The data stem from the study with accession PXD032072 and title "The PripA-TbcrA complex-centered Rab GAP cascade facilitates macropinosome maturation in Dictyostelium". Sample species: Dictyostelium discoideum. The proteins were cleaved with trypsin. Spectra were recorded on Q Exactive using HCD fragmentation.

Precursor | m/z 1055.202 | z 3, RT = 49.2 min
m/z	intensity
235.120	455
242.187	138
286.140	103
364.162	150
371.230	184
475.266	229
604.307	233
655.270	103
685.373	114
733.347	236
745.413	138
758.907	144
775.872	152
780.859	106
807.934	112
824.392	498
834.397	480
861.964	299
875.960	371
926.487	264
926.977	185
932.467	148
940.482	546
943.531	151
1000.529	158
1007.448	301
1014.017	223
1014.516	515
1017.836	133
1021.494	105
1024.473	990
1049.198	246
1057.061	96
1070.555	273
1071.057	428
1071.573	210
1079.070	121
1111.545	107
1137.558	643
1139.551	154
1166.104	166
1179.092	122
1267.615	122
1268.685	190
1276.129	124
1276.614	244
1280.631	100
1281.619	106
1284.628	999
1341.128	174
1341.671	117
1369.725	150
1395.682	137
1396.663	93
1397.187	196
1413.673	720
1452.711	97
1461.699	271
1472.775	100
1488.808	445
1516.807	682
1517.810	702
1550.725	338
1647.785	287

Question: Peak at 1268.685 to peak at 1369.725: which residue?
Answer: Observed 101.040, residue mass 101.048, matched to threonine (T).

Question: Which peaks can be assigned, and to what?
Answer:
475.266,y4
604.307,y5 +E
733.347,y6 +E
834.397,y7 +T
1024.473,y8 +W[Trp->Kynurenin]
1137.558,y9 +L
1284.628,y10 +F
1413.673,y11 +E
1550.725,y12 +H
775.872,y12++
1647.785,y13 +P
824.392,y13++
1276.129,y21++
1397.187,y23++ +LE
1461.699,y24++ +E
242.187,b2 +IK
371.230,b3 +E
943.531,b8
1268.685,b11 +PVE
1369.725,b12 +T
685.373,b12++
1516.807,b13 +F
758.907,b13++
875.960,b15++ +PH
940.482,b16++ +E
1014.017,b17++ +F
1070.555,b18++ +L
1280.631,b21++ +W[Trp->Kynurenin]TE
1007.448,y8-NH3
1267.615,y10-NH3
1396.663,y11-NH3
1452.711,y24-H2O++
926.487,b8-NH3
1488.808,a13
1049.198,prec-H2O+++
235.120,internal PH
364.162,internal PHE
1014.516,b17++ 13C
1071.057,b18++ 13C
1517.810,b13 13C

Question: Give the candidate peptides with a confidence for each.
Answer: IKELESSRPVETFPHEFLW[Trp->Kynurenin]TEEVNSR (prob. 90%)

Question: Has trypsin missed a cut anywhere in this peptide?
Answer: The count is 1, after K2.

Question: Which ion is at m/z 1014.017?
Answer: m/z 1014.017 corresponds to b17++, i.e. the first 17 residues (IKELESSRPVETFPHEF), charge 2+.

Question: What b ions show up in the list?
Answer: b2, b3, b8, b11, b12, b13, b15, b16, b17, b18 and b21.

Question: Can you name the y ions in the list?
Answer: y4, y5, y6, y7, y8, y9, y10, y11, y12, y13, y21, y23 and y24.